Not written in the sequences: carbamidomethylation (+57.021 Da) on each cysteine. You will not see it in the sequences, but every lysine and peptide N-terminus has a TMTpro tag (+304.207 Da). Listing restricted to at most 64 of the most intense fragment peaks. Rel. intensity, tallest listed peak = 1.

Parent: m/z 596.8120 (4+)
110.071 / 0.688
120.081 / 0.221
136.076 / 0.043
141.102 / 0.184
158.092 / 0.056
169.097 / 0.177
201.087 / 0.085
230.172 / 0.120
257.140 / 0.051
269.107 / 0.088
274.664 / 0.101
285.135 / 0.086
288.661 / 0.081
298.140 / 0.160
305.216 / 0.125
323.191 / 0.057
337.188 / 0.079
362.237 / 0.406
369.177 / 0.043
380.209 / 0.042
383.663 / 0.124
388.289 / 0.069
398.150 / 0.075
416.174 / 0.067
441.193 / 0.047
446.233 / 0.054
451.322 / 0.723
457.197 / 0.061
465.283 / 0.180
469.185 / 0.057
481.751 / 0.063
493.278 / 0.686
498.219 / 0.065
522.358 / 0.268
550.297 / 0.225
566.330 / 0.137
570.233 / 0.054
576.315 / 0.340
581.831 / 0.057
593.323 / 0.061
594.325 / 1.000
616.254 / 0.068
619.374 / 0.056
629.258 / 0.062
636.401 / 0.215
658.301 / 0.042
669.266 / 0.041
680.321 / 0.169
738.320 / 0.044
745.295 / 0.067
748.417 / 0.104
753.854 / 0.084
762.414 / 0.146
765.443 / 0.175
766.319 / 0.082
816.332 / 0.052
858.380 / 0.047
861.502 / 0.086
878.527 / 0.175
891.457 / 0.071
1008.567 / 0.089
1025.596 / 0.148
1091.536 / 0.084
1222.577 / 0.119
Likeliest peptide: GMTPAEAEMHFLENAK
Certainty: 0.99
Formula: C92[13C]14H168N22[15N]4O31S2; Monoisotopic mass: 2383.2161 Da; Matched intensity: 81%; Backbone bonds with an ion: 13 of 15; From protein: Band 4.1-like protein 3 (EPB41L3, Q9Y2J2); Residues: 276-291; Taxon: Homo sapiens; Neutral mass: 2383.219 Da; Order not fixed by the main ion series: P4-A5, A7-E8
Labelled peaks:
immonium H	110.071
immonium F	120.081
int(PA-28)	141.102
int(PA)	169.097
int(AE)	201.087
int(HF-28)	257.140
int(MH)	269.107
int(HF)	285.135
int(PAE)	298.140
whole tag	305.216
b1	362.237
int(PAEA)	369.177
int(EMH)	398.150
int(MHF)	416.174
y1	451.322
a2	465.283
int(AEMH)	469.185
b2	493.278
int(PAEAE)	498.219
y2	522.358
a3	566.330
b3-18	576.315
y7(2+)	581.831
b3	594.325
y3-17	619.374
int(PAEAEM)	629.258
y3	636.401
b10(2+)	680.321
y4-17	748.417
b11(2+)	753.854
b5	762.414
y4	765.443
y5-17	861.502
y5	878.527
b6	891.457
y6-17	1008.567
y6	1025.596
b8	1091.536
b9	1222.577

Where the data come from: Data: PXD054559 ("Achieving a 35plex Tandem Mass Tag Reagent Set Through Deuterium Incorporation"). The material is from Homo sapiens. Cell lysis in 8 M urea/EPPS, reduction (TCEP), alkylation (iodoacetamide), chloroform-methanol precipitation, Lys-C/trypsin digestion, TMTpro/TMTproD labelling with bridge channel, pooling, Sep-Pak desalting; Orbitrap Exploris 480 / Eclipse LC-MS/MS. Digested with trypsin. The spectra were recorded with HCD fragmentation.